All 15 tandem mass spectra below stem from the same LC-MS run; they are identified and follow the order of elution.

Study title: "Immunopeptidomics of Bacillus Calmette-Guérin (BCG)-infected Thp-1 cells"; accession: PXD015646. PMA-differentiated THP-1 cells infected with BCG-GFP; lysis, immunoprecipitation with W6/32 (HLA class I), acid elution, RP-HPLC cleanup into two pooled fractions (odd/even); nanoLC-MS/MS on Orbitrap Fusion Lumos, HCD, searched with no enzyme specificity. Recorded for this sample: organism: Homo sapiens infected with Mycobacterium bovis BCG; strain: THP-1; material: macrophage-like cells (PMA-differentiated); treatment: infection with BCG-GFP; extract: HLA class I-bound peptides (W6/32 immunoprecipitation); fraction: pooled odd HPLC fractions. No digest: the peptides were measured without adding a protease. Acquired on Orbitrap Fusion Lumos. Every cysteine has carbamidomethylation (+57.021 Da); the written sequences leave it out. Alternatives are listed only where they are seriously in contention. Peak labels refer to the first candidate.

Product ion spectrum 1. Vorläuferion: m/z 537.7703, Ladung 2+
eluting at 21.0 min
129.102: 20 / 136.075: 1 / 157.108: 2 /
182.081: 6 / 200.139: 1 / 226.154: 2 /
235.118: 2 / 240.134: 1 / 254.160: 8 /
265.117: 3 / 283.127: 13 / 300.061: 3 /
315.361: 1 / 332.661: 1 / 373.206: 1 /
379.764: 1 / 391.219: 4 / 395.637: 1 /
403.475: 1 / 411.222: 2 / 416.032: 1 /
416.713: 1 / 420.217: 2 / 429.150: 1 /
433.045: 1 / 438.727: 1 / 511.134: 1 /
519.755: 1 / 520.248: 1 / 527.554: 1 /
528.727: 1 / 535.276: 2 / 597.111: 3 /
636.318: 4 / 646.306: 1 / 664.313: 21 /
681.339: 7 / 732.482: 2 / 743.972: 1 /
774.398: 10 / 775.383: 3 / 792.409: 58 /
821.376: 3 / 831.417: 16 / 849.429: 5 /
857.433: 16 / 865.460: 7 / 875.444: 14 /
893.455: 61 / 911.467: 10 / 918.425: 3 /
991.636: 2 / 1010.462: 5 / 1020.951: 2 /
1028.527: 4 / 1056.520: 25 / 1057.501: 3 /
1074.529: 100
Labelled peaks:
136.08,Y immonium
182.08,y1+
235.12,internal-PH
254.16,b2+
265.12,y2-H2O+
283.13,y2+
332.66,b6++
373.21,b3-H2O+
391.22,b3+
411.22,y3+
535.28,b5+
636.32,a6+
646.31,b6-H2O+
664.31,b6+
774.40,b7-H2O+
775.38,b7-NH3+
792.41,b7+
821.38,y7+
865.46,a8+
875.44,b8-H2O+
893.46,b8+
918.43,y8+
1074.53,p+
Sequence: RPHSGEKTY
ID confidence: confident
Modified residues: none

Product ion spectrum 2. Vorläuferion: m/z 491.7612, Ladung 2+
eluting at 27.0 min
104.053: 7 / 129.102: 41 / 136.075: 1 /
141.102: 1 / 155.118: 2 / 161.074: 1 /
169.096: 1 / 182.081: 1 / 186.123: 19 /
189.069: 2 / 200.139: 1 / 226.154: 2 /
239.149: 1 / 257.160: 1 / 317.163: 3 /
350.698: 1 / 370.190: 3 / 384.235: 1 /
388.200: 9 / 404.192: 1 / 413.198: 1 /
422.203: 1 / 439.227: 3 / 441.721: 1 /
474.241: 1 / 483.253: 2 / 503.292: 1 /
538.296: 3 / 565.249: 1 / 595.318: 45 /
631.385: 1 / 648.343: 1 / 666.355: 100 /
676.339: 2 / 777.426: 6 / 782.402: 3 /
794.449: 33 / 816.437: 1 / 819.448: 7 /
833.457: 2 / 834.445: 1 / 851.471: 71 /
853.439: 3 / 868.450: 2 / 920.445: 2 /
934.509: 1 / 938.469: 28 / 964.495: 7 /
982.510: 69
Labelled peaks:
104.05,M immonium
136.08,Y immonium
161.07,a2+
182.08,y1+
186.12,internal-GK
189.07,b2+
200.14,internal-KA
257.16,internal-GKA
317.16,b3+
350.70,b7++
370.19,b4-H2O+
384.24,internal-AGVR
388.20,b4+
422.20,y3-NH3+
439.23,y3+
538.30,y4+
595.32,y5+
648.34,y6-H2O+
666.36,y6+
777.43,y7-NH3+
794.45,y7+
833.46,y8-H2O+
834.45,y8-NH3+
851.47,y8+
982.51,p+
Sequence: MGKAGVRTY
ID confidence: confident
Modified residues: none

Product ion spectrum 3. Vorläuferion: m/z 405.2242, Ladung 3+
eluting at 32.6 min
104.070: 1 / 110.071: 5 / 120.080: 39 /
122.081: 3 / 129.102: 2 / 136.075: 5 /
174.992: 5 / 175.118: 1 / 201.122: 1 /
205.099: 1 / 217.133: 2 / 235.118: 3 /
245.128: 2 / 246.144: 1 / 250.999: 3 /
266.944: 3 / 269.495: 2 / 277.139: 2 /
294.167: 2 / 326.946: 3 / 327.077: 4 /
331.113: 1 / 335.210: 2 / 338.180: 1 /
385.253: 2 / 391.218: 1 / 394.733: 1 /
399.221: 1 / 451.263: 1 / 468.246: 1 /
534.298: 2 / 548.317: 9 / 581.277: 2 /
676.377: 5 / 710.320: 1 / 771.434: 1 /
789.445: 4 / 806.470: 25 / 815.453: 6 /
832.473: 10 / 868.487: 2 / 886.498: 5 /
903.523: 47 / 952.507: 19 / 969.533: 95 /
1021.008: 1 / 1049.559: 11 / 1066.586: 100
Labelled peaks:
110.07,H immonium
120.08,F immonium
136.08,Y immonium
217.13,a2+
235.12,internal-PH
245.13,b2+
294.17,internal-HR
338.18,y2+
391.22,internal-PHR
399.22,p-H2O+++
451.26,y3+
548.32,y4+
676.38,y5+
815.45,y6-NH3+
832.47,y6+
952.51,y7-NH3+
969.53,y7+
1049.56,y8-NH3+
1066.59,y8+
Sequence: FPHRQPLRY
ID confidence: confident
Modified residues: none

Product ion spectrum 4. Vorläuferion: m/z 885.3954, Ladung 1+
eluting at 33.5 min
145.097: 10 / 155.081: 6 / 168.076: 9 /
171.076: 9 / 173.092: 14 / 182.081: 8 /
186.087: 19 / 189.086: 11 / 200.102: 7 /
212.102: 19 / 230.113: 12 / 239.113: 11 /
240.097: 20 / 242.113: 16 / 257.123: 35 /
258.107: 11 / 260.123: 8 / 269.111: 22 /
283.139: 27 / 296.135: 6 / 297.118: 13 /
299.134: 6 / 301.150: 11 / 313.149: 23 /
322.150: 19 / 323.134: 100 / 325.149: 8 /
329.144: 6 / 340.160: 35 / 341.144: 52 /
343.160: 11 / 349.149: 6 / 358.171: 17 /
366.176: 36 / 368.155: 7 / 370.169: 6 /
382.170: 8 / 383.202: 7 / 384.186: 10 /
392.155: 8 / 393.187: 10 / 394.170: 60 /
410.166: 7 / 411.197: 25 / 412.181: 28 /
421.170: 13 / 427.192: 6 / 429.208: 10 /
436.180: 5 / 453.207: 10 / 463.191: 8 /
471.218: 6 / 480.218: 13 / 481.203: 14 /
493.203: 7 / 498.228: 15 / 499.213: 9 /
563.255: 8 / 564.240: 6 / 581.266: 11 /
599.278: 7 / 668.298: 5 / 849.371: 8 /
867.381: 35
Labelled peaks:
182.08,y1+
186.09,b2+
212.10,internal-GAT-H2O
230.11,internal-GAT
242.11,internal-TAS-H2O
257.12,b3+
260.12,internal-TAS
269.11,y2+
301.15,internal-GATA
340.16,b4-H2O+
341.14,b4-NH3+
358.17,b4+
411.20,b5-H2O+
412.18,b5-NH3+
429.21,b5+
498.23,b6-H2O+
499.21,b6-NH3+
599.28,b7-H2O+
867.38,p-H2O+
Sequence: QGATASTSY
ID confidence: confident
Modified residues: none

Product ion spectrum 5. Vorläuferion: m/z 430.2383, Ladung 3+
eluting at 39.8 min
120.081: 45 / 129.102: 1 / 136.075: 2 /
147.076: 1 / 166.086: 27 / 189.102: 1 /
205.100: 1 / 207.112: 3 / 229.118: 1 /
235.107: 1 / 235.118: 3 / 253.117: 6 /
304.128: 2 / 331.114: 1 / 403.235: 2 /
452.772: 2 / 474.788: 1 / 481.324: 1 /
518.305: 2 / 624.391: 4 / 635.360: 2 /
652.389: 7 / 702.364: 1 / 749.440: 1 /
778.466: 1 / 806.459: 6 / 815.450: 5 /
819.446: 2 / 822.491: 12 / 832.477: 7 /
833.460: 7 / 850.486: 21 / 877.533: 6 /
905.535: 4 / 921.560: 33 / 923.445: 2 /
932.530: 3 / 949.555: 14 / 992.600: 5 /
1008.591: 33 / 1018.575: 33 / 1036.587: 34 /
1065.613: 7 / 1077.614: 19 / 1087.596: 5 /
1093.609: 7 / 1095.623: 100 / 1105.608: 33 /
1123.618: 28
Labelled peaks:
120.08,F immonium
166.09,y1+
235.11,y2-H2O+
253.12,y2+
624.39,a5+
635.36,b5-NH3+
652.39,b5+
749.44,b6+
822.49,a7+
832.48,b7-H2O+
833.46,b7-NH3+
850.49,b7+
921.56,a8+
932.53,b8-NH3+
949.56,b8+
1008.59,a9+
1018.58,b9-H2O+
1036.59,b9+
1095.62,a10+
1105.61,b10-H2O+
1123.62,b10+
Sequence: LPRREPTVSSF
ID confidence: confident
Modified residues: none

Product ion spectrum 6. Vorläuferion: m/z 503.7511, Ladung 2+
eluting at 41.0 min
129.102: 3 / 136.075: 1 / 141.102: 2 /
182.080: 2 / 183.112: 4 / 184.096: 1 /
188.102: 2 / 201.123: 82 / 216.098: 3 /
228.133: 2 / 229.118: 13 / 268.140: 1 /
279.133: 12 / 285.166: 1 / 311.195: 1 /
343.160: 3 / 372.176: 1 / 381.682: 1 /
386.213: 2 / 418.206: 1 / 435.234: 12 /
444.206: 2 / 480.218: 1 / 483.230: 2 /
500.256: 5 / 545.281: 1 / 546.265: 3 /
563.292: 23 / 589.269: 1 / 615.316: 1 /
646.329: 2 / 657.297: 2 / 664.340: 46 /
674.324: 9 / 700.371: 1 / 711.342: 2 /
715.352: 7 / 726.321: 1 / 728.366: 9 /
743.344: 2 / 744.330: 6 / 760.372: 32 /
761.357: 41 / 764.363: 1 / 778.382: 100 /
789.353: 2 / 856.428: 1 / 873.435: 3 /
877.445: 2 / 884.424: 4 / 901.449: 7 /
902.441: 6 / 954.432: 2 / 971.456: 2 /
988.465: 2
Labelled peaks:
136.08,Y immonium
182.08,y1+
188.10,internal-NT-CO
201.12,a2+
216.10,internal-NT
228.13,internal-LN
229.12,b2+
279.13,y2+
285.17,internal-QR
343.16,b3+
386.21,internal-TQR
418.21,y3-NH3+
435.23,y3+
444.21,b4+
500.26,internal-NTQR
545.28,y4-H2O+
546.27,y4-NH3+
563.29,y4+
646.33,y5-H2O+
664.34,y5+
700.37,a6+
711.34,b6-NH3+
728.37,b6+
760.37,y6-H2O+
761.36,y6-NH3+
778.38,y6+
Sequence: DLNTQRPY
ID confidence: confident
Modified residues: none

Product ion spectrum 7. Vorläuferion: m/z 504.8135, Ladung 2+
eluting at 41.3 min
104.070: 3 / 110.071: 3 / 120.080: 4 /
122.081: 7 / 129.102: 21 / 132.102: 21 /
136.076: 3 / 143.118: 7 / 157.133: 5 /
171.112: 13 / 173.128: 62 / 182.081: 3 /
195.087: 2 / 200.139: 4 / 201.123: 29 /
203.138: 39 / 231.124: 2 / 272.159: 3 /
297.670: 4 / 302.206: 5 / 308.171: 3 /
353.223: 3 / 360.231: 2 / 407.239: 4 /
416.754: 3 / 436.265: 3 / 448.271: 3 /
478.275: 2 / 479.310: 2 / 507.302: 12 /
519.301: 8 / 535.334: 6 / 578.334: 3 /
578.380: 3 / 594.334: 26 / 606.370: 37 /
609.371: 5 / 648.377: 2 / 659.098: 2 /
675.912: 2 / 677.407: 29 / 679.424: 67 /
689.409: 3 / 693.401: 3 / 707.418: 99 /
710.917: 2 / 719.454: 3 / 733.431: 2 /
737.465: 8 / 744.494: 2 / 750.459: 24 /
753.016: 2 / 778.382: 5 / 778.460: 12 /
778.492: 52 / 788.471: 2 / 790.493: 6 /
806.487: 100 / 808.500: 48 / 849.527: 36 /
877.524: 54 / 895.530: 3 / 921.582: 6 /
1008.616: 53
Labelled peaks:
110.07,H immonium
132.10,y1+
143.12,internal-GI-CO
171.11,internal-GI
173.13,a2+
195.09,internal-HG
200.14,internal-AK
201.12,b2+
203.14,y2+
272.16,b3+
297.67,b6++
302.21,y3+
308.17,internal-HGI
407.24,internal-HGIV
436.27,internal-KHGI
519.30,b5-H2O+
594.33,b6+
609.37,y6+
679.42,a7+
689.41,b7-H2O+
707.42,b7+
737.47,y7+
778.49,a8+
788.47,b8-H2O+
806.49,b8+
808.50,y8+
849.53,a9+
877.52,b9+
921.58,y9+
1008.62,p+
Sequence: SLAKHGIVAL
ID confidence: confident
Modified residues: none

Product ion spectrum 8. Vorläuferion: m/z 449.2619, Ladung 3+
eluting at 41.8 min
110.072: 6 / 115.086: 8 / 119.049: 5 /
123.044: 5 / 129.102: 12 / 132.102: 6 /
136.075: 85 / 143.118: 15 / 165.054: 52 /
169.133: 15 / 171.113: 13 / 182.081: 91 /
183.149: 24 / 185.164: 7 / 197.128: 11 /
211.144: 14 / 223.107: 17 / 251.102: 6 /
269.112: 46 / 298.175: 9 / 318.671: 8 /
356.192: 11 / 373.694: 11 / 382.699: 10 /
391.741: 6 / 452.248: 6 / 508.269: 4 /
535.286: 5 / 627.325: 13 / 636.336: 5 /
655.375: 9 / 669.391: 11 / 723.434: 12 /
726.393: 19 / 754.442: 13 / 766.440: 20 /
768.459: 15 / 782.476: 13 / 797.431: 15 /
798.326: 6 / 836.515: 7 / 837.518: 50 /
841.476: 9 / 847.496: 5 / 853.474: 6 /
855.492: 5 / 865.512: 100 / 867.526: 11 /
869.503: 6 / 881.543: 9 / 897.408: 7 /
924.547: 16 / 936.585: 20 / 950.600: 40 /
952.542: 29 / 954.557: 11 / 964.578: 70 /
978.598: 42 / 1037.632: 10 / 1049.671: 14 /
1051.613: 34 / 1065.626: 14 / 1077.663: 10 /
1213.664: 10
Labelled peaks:
136.08,Y immonium
182.08,y1+
183.15,a2+
211.14,b2+
251.10,y2-H2O+
269.11,y2+
391.74,b7++
669.39,internal-PIKKSD
782.48,b7+
950.60,a9+
978.60,b9+
1049.67,a10+
1077.66,b10+
Sequence: IPIKKSDPVVSY
ID confidence: probable
Modified residues: none

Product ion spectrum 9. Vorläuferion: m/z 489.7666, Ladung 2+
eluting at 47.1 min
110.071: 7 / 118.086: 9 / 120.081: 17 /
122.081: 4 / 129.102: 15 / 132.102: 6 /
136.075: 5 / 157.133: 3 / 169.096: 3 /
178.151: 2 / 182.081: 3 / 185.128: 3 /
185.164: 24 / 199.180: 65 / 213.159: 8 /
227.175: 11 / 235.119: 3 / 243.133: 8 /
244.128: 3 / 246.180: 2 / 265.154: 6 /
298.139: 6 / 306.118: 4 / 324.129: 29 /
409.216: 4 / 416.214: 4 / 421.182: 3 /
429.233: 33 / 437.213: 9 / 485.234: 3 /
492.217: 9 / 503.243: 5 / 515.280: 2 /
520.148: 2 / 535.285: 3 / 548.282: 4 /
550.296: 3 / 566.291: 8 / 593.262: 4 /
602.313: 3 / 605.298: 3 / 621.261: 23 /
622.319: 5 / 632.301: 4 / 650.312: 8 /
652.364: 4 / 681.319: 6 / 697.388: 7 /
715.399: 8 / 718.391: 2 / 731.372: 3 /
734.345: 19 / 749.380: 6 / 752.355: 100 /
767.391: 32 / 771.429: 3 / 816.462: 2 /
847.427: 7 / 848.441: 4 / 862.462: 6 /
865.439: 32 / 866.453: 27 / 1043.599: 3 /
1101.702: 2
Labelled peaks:
110.07,H immonium
132.10,y1+
157.13,internal-IA-CO
169.10,internal-PA
185.13,internal-IA
199.18,a2+
227.18,b2+
235.12,internal-HP
243.13,y2-H2O+
298.14,internal-PAE
324.13,internal-ADH
421.18,internal-ADHP
429.23,y4+
437.21,internal-IADH
548.28,y5-H2O+
550.30,b5+
566.29,y5+
681.32,y6+
718.39,b7+
734.35,y7-H2O+
752.36,y7+
847.43,b8+
865.44,y8+
Sequence: IIADHPAEL
ID confidence: confident
Modified residues: none

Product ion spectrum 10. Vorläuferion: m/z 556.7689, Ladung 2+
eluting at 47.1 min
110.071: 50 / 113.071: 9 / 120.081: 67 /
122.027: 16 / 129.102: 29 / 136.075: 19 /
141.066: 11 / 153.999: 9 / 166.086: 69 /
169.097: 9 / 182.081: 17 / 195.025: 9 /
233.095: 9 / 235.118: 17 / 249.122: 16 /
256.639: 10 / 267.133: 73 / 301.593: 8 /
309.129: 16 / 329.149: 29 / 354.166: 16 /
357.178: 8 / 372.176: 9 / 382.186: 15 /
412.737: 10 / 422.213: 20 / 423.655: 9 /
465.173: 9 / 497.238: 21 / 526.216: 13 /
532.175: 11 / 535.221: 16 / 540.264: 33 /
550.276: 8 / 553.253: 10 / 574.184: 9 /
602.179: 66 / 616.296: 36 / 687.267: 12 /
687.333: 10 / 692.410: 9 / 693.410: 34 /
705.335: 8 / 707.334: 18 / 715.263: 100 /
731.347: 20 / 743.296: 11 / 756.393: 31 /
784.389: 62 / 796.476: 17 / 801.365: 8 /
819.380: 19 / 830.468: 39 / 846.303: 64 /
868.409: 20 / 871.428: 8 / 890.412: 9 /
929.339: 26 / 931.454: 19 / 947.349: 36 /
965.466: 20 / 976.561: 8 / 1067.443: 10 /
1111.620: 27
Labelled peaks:
110.07,H immonium
120.08,F immonium
136.08,Y immonium
182.08,y1+
329.15,y2+
357.18,b6++
372.18,internal-HPH
382.19,b3+
497.24,y4+
550.28,internal-PHPAF
616.30,b5+
731.35,y6+
756.39,a7+
784.39,b7+
868.41,y7+
931.45,b8+
965.47,y8+
Sequence: FPHPHPAFY
ID confidence: confident
Modified residues: none

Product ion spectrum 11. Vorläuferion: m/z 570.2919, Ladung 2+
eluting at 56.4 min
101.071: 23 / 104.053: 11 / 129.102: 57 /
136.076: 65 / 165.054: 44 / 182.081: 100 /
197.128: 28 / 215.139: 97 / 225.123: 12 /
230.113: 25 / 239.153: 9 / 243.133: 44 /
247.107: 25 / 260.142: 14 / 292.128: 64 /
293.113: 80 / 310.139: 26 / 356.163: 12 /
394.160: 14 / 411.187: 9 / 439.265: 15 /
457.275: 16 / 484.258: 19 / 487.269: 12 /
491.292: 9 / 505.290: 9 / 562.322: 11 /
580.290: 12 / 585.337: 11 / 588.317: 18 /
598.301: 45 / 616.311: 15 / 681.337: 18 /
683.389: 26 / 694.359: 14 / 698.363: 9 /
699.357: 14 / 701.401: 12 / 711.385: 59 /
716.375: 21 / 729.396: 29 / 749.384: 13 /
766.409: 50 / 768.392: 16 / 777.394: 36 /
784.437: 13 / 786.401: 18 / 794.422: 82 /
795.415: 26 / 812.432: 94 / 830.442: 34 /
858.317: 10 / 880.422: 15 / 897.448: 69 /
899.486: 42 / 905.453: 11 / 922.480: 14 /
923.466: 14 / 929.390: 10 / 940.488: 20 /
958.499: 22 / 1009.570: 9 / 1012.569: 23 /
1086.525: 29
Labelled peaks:
101.07,Q immonium
104.05,M immonium
136.08,Y immonium
182.08,y1+
215.14,a2+
225.12,b2-H2O+
230.11,internal-TQ
243.13,b2+
260.14,internal-MK
292.13,y2-H2O+
293.11,y2-NH3+
310.14,y2+
356.16,b3-H2O+
394.16,y3-NH3+
411.19,y3+
457.28,internal-KNLT
484.26,b4-H2O+
487.27,internal-LMKN
588.32,a5+
598.30,b5-H2O+
616.31,b5+
701.40,a6+
711.39,b6-H2O+
729.40,b6+
749.38,y6-NH3+
766.41,y6+
812.43,b7-H2O+
830.44,b7+
880.42,y7-NH3+
897.45,y7+
940.49,b8-H2O+
958.50,b8+
Sequence: ELMKNLTQY
ID confidence: confident
Modified residues: none
Apparently also in the isolation window: KLLSKFYEL, 2+, precursor 570.84. Ions: y6+ 786.40, y7+ 899.49, b8+ 1009.57, y8+ 1012.57

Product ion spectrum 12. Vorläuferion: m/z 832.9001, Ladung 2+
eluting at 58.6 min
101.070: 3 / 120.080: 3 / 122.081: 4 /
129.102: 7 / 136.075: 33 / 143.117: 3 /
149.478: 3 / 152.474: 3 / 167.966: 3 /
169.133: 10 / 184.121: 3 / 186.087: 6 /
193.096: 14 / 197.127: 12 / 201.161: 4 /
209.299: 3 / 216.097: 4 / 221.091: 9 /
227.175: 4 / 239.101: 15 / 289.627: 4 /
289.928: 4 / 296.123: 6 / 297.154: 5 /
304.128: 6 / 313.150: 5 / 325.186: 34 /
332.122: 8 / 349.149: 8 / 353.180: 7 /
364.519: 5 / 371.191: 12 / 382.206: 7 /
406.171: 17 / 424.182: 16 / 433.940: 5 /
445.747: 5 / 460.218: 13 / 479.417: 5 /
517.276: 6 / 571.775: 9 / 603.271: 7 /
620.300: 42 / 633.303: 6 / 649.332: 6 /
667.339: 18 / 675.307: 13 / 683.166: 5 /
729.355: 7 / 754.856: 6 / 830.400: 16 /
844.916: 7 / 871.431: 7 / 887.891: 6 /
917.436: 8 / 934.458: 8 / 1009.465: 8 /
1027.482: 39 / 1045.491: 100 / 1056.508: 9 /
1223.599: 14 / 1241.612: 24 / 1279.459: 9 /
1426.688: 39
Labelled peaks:
101.07,Q immonium
136.08,Y immonium
169.13,internal-PV-CO
186.09,internal-QG
197.13,internal-PV
216.10,internal-SQ
221.09,y2-H2O+
239.10,y2+
296.12,y3+
297.15,internal-APQ
313.15,internal-SQP
325.19,internal-QPV
349.15,internal-QGY
353.18,b4-H2O+
371.19,b4+
382.21,internal-PVQG
406.17,y4-H2O+
424.18,y4+
460.22,internal-PQAY
603.27,y6-NH3+
620.30,y6+
649.33,b7-H2O+
667.34,b7+
675.31,internal-PQAYSQ
830.40,b8+
917.44,b9+
1027.48,b10-H2O+
1045.49,b10+
1223.60,b12-H2O+
1241.61,b12+
1426.69,b14+
Sequence: TPTAPQAYSQPVQGYG
ID confidence: confident
Modified residues: none

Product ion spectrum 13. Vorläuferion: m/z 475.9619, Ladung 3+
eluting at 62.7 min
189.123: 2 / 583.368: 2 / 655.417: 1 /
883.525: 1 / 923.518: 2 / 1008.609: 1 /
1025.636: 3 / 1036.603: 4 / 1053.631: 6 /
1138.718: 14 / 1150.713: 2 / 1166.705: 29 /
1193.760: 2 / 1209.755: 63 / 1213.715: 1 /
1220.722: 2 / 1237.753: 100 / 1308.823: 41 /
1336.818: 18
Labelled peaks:
189.12,y2+
883.53,b8+
923.52,b9-NH3+
1025.64,a10+
1036.60,b10-NH3+
1053.63,b10+
1138.72,a11+
1166.71,b11+
1209.76,a12+
1213.72,y12+
1220.72,b12-NH3+
1237.75,b12+
1308.82,a13+
1336.82,b13+
Sequence: VLFRGGPRGLLAVA
ID confidence: probable
Modified residues: none

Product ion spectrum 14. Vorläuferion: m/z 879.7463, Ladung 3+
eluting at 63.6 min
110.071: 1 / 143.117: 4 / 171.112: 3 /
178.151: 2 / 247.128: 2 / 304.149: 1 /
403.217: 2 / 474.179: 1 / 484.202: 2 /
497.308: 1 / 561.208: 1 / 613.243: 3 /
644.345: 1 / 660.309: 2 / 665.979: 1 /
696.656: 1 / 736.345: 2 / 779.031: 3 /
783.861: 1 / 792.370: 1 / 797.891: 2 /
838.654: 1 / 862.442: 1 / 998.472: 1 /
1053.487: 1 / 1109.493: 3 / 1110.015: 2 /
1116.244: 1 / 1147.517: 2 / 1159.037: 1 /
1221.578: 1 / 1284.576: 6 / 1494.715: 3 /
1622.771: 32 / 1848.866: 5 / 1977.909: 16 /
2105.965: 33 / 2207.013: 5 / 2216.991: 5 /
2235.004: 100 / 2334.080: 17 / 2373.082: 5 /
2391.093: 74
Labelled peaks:
110.07,H immonium
143.12,internal-GI-CO
171.11,internal-GI
247.13,y2+
304.15,y3+
403.22,y4+
474.18,b3+
484.20,internal-QPEE
561.21,b4+
613.24,internal-PEEQE
1053.49,b17++
1109.49,b18-NH3++
1147.52,b9+
1159.04,b19-NH3++
1284.58,b10+
1494.72,b12+
1622.77,b13+
1848.87,b15+
1977.91,b16+
2105.97,b17+
2207.01,a18+
2216.99,b18-H2O+
2235.00,b18+
2334.08,b19+
2373.08,b20-H2O+
2391.09,b20+
Sequence: [Acetyl]-MYHSLSETRHPLQPEEQEVGID
ID confidence: confident
Modified residues: acetylation on the N-terminus

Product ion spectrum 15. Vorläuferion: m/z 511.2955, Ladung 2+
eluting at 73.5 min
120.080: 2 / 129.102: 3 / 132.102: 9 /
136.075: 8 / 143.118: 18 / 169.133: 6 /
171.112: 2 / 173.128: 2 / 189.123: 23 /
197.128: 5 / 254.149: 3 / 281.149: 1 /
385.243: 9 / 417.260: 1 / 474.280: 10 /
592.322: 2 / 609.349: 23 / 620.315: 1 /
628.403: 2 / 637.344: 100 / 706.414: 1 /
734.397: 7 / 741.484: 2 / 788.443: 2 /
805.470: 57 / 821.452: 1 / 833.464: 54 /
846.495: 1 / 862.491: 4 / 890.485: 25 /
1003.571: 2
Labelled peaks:
120.08,F immonium
132.10,y1+
136.08,Y immonium
169.13,internal-PV-CO
171.11,y2-H2O+
189.12,y2+
197.13,internal-PV
254.15,internal-PVG
385.24,y4+
417.26,b3+
474.28,b4+
609.35,a5+
620.32,b5-NH3+
637.34,b5+
734.40,b6+
805.47,a7+
833.46,b7+
862.49,a8+
890.49,b8+
Sequence: RIFGYPVGI
ID confidence: confident
Modified residues: none